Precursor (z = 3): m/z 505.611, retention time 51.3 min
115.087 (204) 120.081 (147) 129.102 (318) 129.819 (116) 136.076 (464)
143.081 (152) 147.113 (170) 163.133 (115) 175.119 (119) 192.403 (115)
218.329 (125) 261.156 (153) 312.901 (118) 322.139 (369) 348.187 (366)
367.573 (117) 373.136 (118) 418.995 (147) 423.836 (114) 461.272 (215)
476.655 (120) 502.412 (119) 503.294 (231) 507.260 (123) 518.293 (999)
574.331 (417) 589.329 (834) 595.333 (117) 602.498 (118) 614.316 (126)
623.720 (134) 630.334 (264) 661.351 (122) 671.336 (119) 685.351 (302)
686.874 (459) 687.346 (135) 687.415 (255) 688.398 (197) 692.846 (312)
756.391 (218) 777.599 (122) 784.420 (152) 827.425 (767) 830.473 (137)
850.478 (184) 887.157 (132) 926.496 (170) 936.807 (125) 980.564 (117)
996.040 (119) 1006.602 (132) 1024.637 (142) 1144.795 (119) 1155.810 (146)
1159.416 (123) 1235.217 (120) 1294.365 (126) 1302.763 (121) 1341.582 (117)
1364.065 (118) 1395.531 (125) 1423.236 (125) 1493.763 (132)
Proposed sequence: AALGDKEAAVAGLSNK (99%)
Share of listed intensity explained: 45%; Bond coverage: 11 of 15; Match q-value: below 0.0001; Observed mass: 1513.811 Da; Residues the ladder does not order: G4-E7
Ions assigned:
mz,ion
115.087,a2
129.102,y1-H2O
143.081,b2
147.113,y1
261.156,y2
348.187,y3
461.272,y4
518.293,y5
589.329,y6
630.334,y13++
685.351,b7
686.874,y14++
688.398,y7
756.391,b8
827.425,b9
830.473,y9
926.496,b10

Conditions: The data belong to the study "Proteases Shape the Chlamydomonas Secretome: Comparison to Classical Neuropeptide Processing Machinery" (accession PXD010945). Sampled organism(s): Chlamydomonas reinhardtii. Experimental condition: material: soluble secretome of mating gametes; extract: SDS-PAGE gel slice, tryptic digest. Enzymatic digestion was performed using trypsin. These spectra were measured on Orbitrap Fusion.